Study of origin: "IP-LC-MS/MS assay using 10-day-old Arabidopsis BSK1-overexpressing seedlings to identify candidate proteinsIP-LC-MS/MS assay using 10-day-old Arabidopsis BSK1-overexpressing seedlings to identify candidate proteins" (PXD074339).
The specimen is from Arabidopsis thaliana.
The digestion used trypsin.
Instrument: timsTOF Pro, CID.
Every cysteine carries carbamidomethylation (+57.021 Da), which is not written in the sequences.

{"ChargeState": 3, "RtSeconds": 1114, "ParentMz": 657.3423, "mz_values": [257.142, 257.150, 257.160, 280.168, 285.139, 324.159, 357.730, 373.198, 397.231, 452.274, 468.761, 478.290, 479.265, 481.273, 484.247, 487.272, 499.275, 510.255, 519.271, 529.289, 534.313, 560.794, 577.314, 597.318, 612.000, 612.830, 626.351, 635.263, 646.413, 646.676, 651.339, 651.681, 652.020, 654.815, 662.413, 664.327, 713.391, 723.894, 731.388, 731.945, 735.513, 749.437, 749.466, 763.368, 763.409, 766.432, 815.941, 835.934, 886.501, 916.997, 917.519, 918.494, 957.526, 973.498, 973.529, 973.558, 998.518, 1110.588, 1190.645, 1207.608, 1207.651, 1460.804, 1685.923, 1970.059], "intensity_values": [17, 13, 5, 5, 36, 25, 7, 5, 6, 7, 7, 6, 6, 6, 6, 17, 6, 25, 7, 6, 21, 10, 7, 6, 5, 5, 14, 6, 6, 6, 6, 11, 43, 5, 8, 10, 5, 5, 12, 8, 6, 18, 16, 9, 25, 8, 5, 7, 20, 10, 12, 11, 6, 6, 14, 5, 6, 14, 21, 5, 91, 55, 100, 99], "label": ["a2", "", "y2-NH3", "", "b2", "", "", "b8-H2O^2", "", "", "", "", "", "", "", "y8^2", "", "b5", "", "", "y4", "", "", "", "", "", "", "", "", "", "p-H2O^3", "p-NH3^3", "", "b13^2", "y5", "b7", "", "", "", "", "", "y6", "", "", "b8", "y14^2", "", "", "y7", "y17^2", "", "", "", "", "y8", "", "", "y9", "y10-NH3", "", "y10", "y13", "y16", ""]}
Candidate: HFGPAPGVPHSHSKPYVR
Assignment confidence: near certain, 99%
Modified residues: none
Theoretical neutral mass: 1969.0071 Da
Precursor mass error: -1.0 ppm
Intensity explained: 55%
Backbone bonds with an ion: 12 of 17
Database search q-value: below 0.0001
Observed mass: 1969.005 Da